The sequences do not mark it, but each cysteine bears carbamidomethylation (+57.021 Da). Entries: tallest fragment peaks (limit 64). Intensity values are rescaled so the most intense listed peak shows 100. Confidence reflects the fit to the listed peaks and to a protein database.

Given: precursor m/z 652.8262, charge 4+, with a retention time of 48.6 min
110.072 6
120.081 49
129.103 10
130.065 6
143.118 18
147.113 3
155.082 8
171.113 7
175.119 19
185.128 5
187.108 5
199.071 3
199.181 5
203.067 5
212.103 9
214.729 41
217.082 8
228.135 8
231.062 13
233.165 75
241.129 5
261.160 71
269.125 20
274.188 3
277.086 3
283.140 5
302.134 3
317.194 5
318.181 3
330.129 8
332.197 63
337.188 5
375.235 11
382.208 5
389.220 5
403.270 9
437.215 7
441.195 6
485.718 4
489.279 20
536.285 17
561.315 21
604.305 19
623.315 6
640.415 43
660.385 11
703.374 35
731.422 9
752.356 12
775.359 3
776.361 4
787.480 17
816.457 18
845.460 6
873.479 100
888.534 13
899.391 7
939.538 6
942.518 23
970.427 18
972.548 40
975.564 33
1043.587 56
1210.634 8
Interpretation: HGLEVSEM[+15.9949]AVSELPGNPNAVWTVR [99%]
Elemental formula: C113H178N32O37S; Precursor error: +0.2 ppm; Matched intensity: 18%; Precursor neutral mass: 2607.276 Da
Assignments: 175.119 [y1], 274.188 [y2], 375.235 [y3], 561.315 [y4], 660.385 [y5], 731.422 [y6], 845.460 [y7], 942.518 [y8], 1210.634 [y11], 437.215 [b4], 536.285 [b5], 623.315 [b6], 752.356 [b7], 899.391 [b8], 970.427 [b9], 485.718 [b9^2+], 441.195 [b8-18^2+], 110.072 [immonium H]
Likely interfering peptide: FLAVGLVDNTVR [z=2] - 261.160 [b2], 332.197 [b3], 489.279 [y4], 604.305 [y5], 703.374 [y6], 816.457 [y7], 873.479 [y8], 972.548 [y9], 1043.587 [y10]

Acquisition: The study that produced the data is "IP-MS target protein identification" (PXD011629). Experimental condition: material: SDS-PAGE gel band of immunoprecipitate; treatment: immunoprecipitation with monoclonal antibody; extract: antibody pull-down, in-gel digest. The peptides come from proteins digested with trypsin. Peptides were fragmented with HCD.